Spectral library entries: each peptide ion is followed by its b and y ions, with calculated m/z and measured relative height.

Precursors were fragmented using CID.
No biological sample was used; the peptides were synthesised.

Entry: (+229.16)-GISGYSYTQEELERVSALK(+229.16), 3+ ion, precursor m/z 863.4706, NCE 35
287.192 [11] b1
376.276 [36] y1
400.276 [22] b2
451.803 [47] y6^2
487.308 [11] b3
489.360 [22] y2
516.324 [3] y7^2
544.329 [14] b4
560.397 [22] y3
572.866 [44] y8^2
637.388 [56] y9^2
647.429 [56] y4
701.909 [6] y10^2
707.393 [28] b5
746.497 [42] y5
765.938 [14] y11^2
794.425 [33] b6
816.462 [14] y12^2
897.994 [17] y13^2
902.598 [8] y6
921.957 [42] b14^2
941.510 [31] y14^2
957.488 [25] b7
971.491 [11] b15^2
1015.007 [19] b16^2
1023.041 [14] y15^2
1031.641 [3] y7
1050.526 [31] b17^2
1051.552 [22] y16^2
1058.536 [17] b8
1095.068 [100] y17^2
1107.068 [28] b18^2
1144.725 [6] y8
1151.610 [22] y18^2
1186.594 [17] b9
1273.768 [3] y9
1315.637 [22] b10
1444.679 [19] b11
1557.763 [6] b12
1686.806 [14] b13

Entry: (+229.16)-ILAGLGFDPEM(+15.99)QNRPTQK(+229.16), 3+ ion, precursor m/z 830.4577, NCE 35
343.254 [9] b1
456.338 [9] b2
527.375 [9] b3
584.397 [6] b4
624.340 [9] y8^2
697.481 [11] b5
702.435 [6] y4
737.388 [100] y10^2
754.502 [3] b6
794.901 [6] y11^2
896.946 [6] y13^2
981.999 [9] y15^2
1016.598 [80] b8
1017.517 [49] y16^2
1074.059 [11] y17^2

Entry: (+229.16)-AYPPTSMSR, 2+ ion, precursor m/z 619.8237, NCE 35
175.119 [1] y1
262.151 [1] y2
301.207 [39] b1
388.192 [2] y7^2
393.191 [1] y3
464.271 [66] b2
469.724 [2] y8^2
480.223 [5] y4
561.323 [6] b3
581.271 [5] y5
658.376 [1] b4
678.324 [9] y6
759.424 [11] b5
775.377 [100] y7
846.456 [12] b6
938.440 [36] y8
977.496 [8] b7
1064.528 [11] b8

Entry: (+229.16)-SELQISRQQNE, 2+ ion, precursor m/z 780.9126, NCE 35
262.103 [1] y2
317.202 [8] b1
446.245 [30] b2
518.221 [2] y4
522.306 [18] b7^2
558.294 [3] y9^2
559.329 [20] b3
586.335 [11] b8^2
622.815 [1] y10^2
650.365 [36] b9^2
674.322 [10] y5
687.387 [55] b4
707.386 [100] b10^2
761.354 [26] y6
800.472 [30] b5
874.438 [19] y7
887.504 [16] b6
1002.496 [21] y8
1043.605 [11] b7
1115.580 [31] y9
1171.663 [4] b8
1244.623 [11] y10
1299.722 [2] b9

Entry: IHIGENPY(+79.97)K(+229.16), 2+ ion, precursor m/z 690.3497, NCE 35
251.150 [19] b2
275.653 [2] b5^2
364.234 [21] b3
376.276 [17] y1
415.704 [4] y4^2
421.256 [3] b4
502.716 [1] b8^2
550.298 [19] b5
565.278 [16] y7^2
619.305 [7] y2
633.808 [17] y8^2
664.341 [70] b6
716.358 [100] y3
761.394 [2] b7
830.401 [34] y4
959.444 [2] y5
1004.424 [4] b8
1016.465 [36] y6
1129.549 [27] y7

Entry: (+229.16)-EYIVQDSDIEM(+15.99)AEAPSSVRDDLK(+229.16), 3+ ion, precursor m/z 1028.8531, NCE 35
489.360 [62] y2
522.276 [25] b2
604.387 [25] y3
623.354 [25] y9^2
635.360 [25] b3
658.872 [100] y10^2
734.429 [25] b4
832.430 [12] y13^2
862.487 [12] b5
953.493 [38] y15^2
977.514 [62] b6
1011.007 [12] y16^2
1054.523 [62] y17^2
1112.036 [12] y18^2
1176.065 [12] y19^2
1179.573 [50] b8
1225.599 [25] y20^2
1241.086 [25] b20^2
1245.700 [12] y9
1298.600 [50] b21^2
1363.673 [25] y22^2
1421.700 [12] b10

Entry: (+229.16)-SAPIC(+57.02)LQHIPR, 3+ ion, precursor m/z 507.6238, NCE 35
175.119 [9] y1
261.661 [15] y4^2
272.172 [57] y2
317.202 [17] b1
325.690 [2] y5^2
382.232 [9] y6^2
385.256 [42] y3
388.239 [43] b2
462.248 [23] y7^2
485.292 [12] b3
522.315 [88] y4
567.316 [5] y9^2
568.808 [100] b8^2
598.376 [77] b4
602.835 [2] y10^2
625.350 [54] b9^2
650.373 [59] y5
673.876 [3] b10^2
758.407 [43] b5
763.457 [30] y6
871.491 [16] b6
923.488 [13] y7
999.549 [26] b7

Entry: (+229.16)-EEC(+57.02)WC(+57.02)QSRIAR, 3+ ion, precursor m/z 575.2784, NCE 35
175.119 [11] y1
246.156 [3] y2
258.174 [2] y4^2
301.690 [6] y5^2
359.240 [23] y3
365.720 [8] y6^2
445.735 [10] y7^2
488.255 [29] b2
515.341 [2] y4
538.775 [35] y8^2
602.373 [3] y5
618.790 [54] y9^2
648.286 [59] b3
683.297 [83] b8^2
730.432 [3] y6
739.840 [34] b9^2
775.358 [100] b10^2
834.365 [22] b4
890.463 [1] y7
994.396 [10] b5
1122.455 [3] b6
1209.487 [1] b7

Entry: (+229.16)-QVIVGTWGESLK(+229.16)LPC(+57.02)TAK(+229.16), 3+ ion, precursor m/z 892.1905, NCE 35
358.229 [19] b1
376.276 [9] y1
447.313 [5] y2
457.297 [22] b2
548.361 [6] y3
570.381 [27] b3
638.397 [11] y7^2
669.450 [22] b4
694.939 [5] y8^2
708.391 [4] y4
726.471 [7] b5
738.455 [25] y9^2
802.976 [3] y10^2
805.444 [100] y5
827.519 [11] b6
831.487 [9] y11^2
879.022 [37] b12^2
918.528 [25] y6
924.526 [13] y12^2
935.564 [80] b13^2
975.050 [10] y13^2
984.090 [1] b14^2
1003.561 [44] y14^2
1013.598 [4] b7
1053.095 [36] y15^2
1064.105 [2] b15^2
1070.620 [3] b8
1109.637 [30] y16^2
1114.629 [4] b16^2
1150.148 [8] b17^2
1159.171 [31] y17^2
1199.662 [9] b9
1275.786 [7] y7
1286.694 [3] b10
1388.870 [1] y8
1399.778 [4] b11
1475.902 [2] y9
1661.966 [2] y11
1757.036 [1] b12
1870.120 [2] b13